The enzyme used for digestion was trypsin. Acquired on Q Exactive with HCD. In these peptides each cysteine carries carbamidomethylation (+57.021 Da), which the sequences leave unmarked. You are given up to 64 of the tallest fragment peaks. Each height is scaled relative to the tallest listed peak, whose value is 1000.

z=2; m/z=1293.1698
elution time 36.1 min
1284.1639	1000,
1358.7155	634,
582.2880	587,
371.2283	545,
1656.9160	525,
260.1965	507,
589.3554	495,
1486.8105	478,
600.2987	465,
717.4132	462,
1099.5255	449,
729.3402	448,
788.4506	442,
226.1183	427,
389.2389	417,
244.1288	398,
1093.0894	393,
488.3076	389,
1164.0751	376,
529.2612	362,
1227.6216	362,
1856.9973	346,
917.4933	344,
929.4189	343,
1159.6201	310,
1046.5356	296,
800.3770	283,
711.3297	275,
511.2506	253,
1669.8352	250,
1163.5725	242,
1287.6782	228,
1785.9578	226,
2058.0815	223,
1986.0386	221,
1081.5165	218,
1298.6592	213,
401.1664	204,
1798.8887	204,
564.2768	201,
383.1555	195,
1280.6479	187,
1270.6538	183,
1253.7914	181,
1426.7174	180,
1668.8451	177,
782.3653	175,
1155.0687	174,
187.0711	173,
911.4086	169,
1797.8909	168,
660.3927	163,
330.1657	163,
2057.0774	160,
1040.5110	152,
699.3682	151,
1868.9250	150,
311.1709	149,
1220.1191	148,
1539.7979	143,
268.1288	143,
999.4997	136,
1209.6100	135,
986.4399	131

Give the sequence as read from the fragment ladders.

The precursor ion at m/z 1293.1698 carries charge 2+, so its neutral mass is 2584.325 Da.

y series | from C-terminus | start H2O + H+ (19.018):
y2 260.1965: +241.1787 = a mass that would fit K + L/I
y3 389.2389: +129.0424 = E
y4 488.3076: +99.0687 = V
y5 589.3554: +101.0478 = T
y6 660.3927: +71.0373 = A
y7 717.4132: +57.0205 = G
y8 788.4506: +71.0374 = A
y9 917.4933: +129.0427 = E
y10 1046.5356: +129.0423 = E
y11 1159.6201: +113.0845 = L/I
y12 1287.6782: +128.0581 = Q
y13 1358.7155: +71.0373 = A
y14 1486.8105: +128.0950 = K
y16 1656.9160: +170.1055 = a mass that would fit A + V, or G + L/I
y17 1785.9578: +129.0418 = E
y18 1856.9973: +71.0395 = A
y19 1986.0386: +129.0413 = E
y20 2057.0774: +71.0388 = A
Gap between the last y ion and the whole peptide (MH+): 528.25 = a stretch that the mass alone does not identify

Take a proton (1.007) as the start and read the b series from the N-terminus:
b 187.0711: +186.0638 = a mass that would fit W, or A + D, or E + G
b 401.1664: +214.0953 = a mass that would fit D + V
b 529.2612: +128.0948 = K
b 600.2987: +71.0375 = A
b 729.3402: +129.0415 = E
b 800.3770: +71.0368 = A
b 929.4189: +129.0419 = E
b 986.4399: +57.0210 = G
b 1099.5255: +113.0856 = L/I
b 1227.6216: +128.0961 = K
b 1298.6592: +71.0376 = A
b 1426.7174: +128.0582 = Q
b 1539.7979: +113.0805 = L/I
b 1668.8451: +129.0472 = E
b 1797.8909: +129.0458 = E
b 1868.9250: +71.0341 = A

Sequence with mass gaps: [gap 186.0638][gap 214.0953]KAEAEGLKAQLEEAGATVE[gap 241.1787]. Read L as L or I.

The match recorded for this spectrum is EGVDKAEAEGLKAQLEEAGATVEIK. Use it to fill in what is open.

- EG: calculated 186.064, observed 186.0638
- VD: calculated 214.095, observed 214.0953
- IK: calculated 241.179, observed 241.1787
The whole peptide comes to 2584.323 Da, against 2584.325 measured.

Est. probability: 0.99
Ions assigned: 260.1965 y2+, 389.2389 y3+, 488.3076 y4+, 589.3554 y5+, 660.3927 y6+, 717.4132 y7+, 788.4506 y8+, 917.4933 y9+, 1046.5356 y10+, 1159.6201 y11+, 1287.6782 y12+, 1358.7155 y13+, 1486.8105 y14+, 1656.9160 y16+, 1785.9578 y17+, 1856.9973 y18+, 1986.0386 y19+, 2057.0774 y20+, 1093.0894 y21++, 187.0711 b2+, 401.1664 b4+, 529.2612 b5+, 600.2987 b6+, 729.3402 b7+, 800.3770 b8+, 929.4189 b9+, 986.4399 b10+, 1099.5255 b11+, 1227.6216 b12+, 1298.6592 b13+, 1426.7174 b14+, 1539.7979 b15+, 1668.8451 b16+, 1797.8909 b17+, 1868.9250 b18+, 1163.5725 b23++, 1220.1191 b24++, 371.2283 y3-H2O+, 1270.6538 y12-NH3+, 268.1288 b3-H2O+, 383.1555 b4-H2O+, 511.2506 b5-H2O+, 582.2880 b6-H2O+, 711.3297 b7-H2O+, 782.3653 b8-H2O+, 911.4086 b9-H2O+, 1081.5165 b11-H2O+, 1209.6100 b12-H2O+, 1280.6479 b13-H2O+, 1040.5110 b21-H2O++, 1155.0687 b23-NH3++, 1284.1639 p-H2O++, 244.1288 int DK, 330.1657 int TVE, 1164.0751 b23++ 13C, 1669.8352 b16+ 13C, 1798.8887 b17+ 13C, 2058.0815 y20+ 13C